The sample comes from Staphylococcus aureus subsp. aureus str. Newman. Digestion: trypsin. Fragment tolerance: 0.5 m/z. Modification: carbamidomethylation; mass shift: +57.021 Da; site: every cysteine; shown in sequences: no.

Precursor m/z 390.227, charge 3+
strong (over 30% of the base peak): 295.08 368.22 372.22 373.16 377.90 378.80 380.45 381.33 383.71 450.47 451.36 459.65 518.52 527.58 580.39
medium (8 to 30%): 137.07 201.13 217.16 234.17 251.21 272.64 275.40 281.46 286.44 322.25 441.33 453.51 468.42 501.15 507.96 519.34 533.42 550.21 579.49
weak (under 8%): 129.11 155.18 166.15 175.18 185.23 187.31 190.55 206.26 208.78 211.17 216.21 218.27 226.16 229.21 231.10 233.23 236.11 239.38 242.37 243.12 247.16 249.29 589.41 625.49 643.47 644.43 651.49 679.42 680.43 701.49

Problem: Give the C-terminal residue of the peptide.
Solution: Lysine, i.e. K.

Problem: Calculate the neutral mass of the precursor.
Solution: A neutral mass of 1167.659 Da follows from (m/z − 1.00728) × 3.

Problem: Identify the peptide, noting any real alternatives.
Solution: NK(+8.01)PLQEAPQK(+8.01)
Probability: 0.99

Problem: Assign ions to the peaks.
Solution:
y1 155.18
b2-18 233.23
b2-17 234.17
b2 251.21
b5-18^2 286.44
b5^2 295.08
y3 380.45
y8^2 459.65
b9^2 507.96
y5 580.39
b5 589.41

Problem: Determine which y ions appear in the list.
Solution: y1, y3, y5 and y8.